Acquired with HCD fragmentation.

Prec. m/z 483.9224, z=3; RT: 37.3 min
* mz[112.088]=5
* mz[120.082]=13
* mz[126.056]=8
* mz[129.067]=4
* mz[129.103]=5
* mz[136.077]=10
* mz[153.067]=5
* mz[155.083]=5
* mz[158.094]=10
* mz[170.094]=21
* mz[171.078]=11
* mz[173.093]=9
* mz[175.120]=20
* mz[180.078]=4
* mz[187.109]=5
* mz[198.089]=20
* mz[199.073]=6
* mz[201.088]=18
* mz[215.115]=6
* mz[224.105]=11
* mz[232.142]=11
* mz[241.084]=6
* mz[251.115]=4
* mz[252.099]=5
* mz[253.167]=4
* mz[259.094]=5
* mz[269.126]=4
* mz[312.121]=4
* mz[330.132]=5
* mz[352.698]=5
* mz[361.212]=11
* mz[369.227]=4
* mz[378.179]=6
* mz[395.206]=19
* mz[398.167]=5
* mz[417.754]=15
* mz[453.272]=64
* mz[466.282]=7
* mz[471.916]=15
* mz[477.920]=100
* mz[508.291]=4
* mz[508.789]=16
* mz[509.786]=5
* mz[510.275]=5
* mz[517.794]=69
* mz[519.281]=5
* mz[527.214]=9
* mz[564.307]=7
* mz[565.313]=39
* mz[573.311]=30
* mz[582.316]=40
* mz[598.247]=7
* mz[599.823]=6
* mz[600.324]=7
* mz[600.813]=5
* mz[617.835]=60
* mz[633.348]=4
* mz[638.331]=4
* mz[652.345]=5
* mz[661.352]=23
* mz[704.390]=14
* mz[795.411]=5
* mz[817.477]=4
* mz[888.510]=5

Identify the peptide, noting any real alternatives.
QSAEEALRGLYGR (very high, 99%)

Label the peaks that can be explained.
- prec-H2O^3+, 477.920
- y9^2+, 517.794
- y8^2+, 453.272
- y11^2+, 617.835
- y10^2+, 582.316
- y5, 565.313
- y10-H2O^2+, 573.311
- y12^2+, 661.352
- b2-H2O, 198.089
- y1, 175.120
- y3, 395.206
- int. AE, 201.088
- y9-H2O^2+, 508.789
- y7^2+, 417.754
- y6-NH3, 704.390
- y6^2+, 361.212
- y2, 232.142
- y1-NH3, 158.094
- imm(Y), 136.077
- int. AE-CO, 173.093
- b5-H2O, 527.214
- b6-H2O, 598.247
- int. EE-H2O, 241.084
- y3-NH3, 378.179
- y2-NH3, 215.115
- b2-NH3, 199.073
- int. AEE, 330.132
- b4-H2O, 398.167
- y8-NH3, 888.510
- y6-NH3^2+, 352.698
- b10-H2O^2+, 519.281
- y12-H2O^2+, 652.345
- int. EE, 259.094
- imm(R-NH3), 112.088
- b11-H2O^2+, 600.813
- int. AEE-H2O, 312.121
- b3-H2O, 269.126
- y4, 508.291
- b12^2+, 638.331
- y7-NH3, 817.477

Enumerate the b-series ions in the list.
b12.